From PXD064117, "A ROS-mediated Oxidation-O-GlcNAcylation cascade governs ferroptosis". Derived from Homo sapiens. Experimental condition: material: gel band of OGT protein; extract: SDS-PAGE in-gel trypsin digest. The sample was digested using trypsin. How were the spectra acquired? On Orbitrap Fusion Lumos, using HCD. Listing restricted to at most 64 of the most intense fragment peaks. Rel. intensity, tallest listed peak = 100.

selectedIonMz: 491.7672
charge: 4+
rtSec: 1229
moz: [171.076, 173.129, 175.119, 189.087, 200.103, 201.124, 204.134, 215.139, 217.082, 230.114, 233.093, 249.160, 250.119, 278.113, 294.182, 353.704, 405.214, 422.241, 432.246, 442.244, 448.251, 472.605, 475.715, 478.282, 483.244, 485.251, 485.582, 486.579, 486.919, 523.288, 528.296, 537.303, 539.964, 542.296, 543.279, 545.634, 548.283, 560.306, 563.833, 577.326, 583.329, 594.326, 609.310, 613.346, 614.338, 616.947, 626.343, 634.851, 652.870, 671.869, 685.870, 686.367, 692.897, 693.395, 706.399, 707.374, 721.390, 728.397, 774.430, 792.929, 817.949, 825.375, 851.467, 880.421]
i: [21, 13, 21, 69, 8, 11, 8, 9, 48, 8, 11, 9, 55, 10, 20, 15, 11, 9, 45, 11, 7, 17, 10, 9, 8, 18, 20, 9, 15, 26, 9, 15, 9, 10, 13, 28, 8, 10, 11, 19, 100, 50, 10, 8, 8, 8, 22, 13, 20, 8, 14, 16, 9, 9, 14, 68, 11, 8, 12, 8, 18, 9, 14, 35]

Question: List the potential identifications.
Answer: SELSDKKRPETVATQFK (99%)

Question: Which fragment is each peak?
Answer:
ion	m/z
y2	294.182
y3	422.241
y4	523.288
y5	594.326
y6	693.395
y11^2+	652.870
y12^3+	478.282
y13^2+	774.430
y14^2+	817.949
y14^3+	545.634
y15^3+	583.329
y16^3+	626.343
b2	217.082
b12^2+	685.870
b13^2+	721.390
y3-NH3	405.214
a2	189.087
internal LS-CO	173.129
internal LS	201.124
internal TQ	230.114
b12^2+ M+1	686.367

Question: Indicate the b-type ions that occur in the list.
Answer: b2, b12 and b13.

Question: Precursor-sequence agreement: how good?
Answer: Taking 491.7666 as the calculated m/z, the error equals +1.1 ppm.

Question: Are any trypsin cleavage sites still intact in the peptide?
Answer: The chain stayed uncut after K6 and K7, which makes 2.

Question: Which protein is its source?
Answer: Unconventional myosin-Ic (MYO1C, O00159), residues 589 to 605.